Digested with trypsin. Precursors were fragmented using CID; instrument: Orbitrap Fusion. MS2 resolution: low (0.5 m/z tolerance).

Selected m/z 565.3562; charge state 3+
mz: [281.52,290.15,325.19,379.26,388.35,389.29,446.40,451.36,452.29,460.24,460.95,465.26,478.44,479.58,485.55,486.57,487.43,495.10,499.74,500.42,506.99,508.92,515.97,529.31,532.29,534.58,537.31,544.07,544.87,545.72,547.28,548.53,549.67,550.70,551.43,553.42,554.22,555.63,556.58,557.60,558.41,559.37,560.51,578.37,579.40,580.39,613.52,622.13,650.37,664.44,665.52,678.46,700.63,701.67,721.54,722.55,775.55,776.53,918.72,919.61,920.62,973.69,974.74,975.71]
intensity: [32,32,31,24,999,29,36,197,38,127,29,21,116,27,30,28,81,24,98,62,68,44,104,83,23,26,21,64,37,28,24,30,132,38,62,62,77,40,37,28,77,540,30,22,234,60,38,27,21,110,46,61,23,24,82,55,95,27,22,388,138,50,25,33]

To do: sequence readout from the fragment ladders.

Precursor m/z 565.3562 at 3+ works out to 1693.047 Da neutral mass.

The y series goes from the C-terminus, and its starting value is water plus a proton (19.018):
y1 451.36: +432.34 = K(+304.21)
y2 579.40: +128.04 = Q
y3 678.46: +99.06 = V
y4 775.55: +97.09 = P
y6 973.69: +198.14 = a mass that would fit P + T, or V + V
Delta (MH+ - last y): 720.36 = a gap of unknown composition

b ladder, starting at 1.007 for a proton, read from the N-terminus:
b2 551.43: +550.42 = a mass that would fit D + M, or F + V, or M(+15.99) + V, after taking off the terminal +304.21
b3 664.44: +113.01 = L/I
b4 721.54: +57.10 = G
b6 919.61: +198.07 = a mass that would fit P + T, or V + V

Putting the steps together: [550.42 Da]LG[198.07 Da]PVQK[+304.2071]. This is not a full sequence. L stands for leucine or isoleucine, which have the same mass.

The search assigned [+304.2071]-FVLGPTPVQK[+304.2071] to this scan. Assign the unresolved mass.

[+304.2071]-FV accounts for the 550.42 gap (calc. 550.344).
PT accounts for the 198.07 gap (calc. 198.100).
Whole peptide: calculated 1693.042 Da, measured 1693.047.

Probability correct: 99%
Peaks accounted for: {"388.35": "y4(2+)", "451.36": "y1", "460.24": "b6(2+)", "478.44": "y6-H2O(2+)", "487.43": "y6(2+)", "499.74": "b7-H2O(2+)", "515.97": "y7(2+)", "549.67": "b8-H2O(2+)", "551.43": "b2", "558.41": "b8(2+)", "559.37": "parent-H2O(3+)", "579.40": "y2", "580.39": "y2 isotope", "664.44": "b3", "665.52": "b3 isotope", "678.46": "y3", "721.54": "b4", "775.55": "y4", "776.53": "y4 isotope", "919.61": "b6", "920.62": "b6 isotope", "973.69": "y6", "974.74": "y6 isotope"}